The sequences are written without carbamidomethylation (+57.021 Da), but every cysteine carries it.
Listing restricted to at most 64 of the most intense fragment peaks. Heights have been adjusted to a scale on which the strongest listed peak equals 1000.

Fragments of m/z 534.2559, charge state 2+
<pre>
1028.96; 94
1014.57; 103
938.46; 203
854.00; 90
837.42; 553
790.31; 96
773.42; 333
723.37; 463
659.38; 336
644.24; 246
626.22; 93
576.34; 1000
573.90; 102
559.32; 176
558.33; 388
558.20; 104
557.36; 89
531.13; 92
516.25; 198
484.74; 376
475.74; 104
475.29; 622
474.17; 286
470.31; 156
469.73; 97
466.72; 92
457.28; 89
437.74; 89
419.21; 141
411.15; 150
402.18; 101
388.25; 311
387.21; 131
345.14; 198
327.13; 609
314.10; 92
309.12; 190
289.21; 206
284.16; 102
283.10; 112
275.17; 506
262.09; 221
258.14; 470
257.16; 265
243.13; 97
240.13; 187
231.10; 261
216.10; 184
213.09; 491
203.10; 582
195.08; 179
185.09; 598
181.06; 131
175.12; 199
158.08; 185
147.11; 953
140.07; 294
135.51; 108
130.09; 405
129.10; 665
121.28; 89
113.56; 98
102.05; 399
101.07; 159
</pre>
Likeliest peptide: ETNM[+15.9949]TSLQK
Posterior probability: 0.99
Also possible: none
Modified residues: oxidation on M4; Formula: C42H74N12O18S; Theoretical neutral mass: 1066.4965 Da; Precursor error: +0.7 ppm; Intensity explained: 68%; Protein match: A-kinase anchor protein 9 (AKAP9, Q99996); Residues: 2723-2731
Matched peaks: y1 +K (147.11), y2 +Q (275.17), y3 +L (388.25), y4 +S (475.29), y5 +T (576.34), y6 +M[+15.9949] (723.37), y7 +N (837.42), y7^2+ (419.21), y8 +T (938.46), y8^2+ (469.73), b2 +ET (231.10), b3 +N (345.14), y1-H2O (129.10), y1-NH3 (130.09), y2-H2O (257.16), y2-NH3 (258.14), y4-H2O (457.28), y5-H2O (558.33), y6-CH4SO (659.38), y7-CH4SO (773.42), y7-CH4SO^2+ (387.21), b2-H2O (213.09), b3-H2O (327.13), b4-H2O (474.17), a1 (102.05), a2 (203.10), int. TN (216.10), int. NM[+15.9949] (262.09), immonium Q (101.07)

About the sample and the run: Derived from Homo sapiens. Peptides were generated by digestion with trypsin. Fragmentation was done with HCD.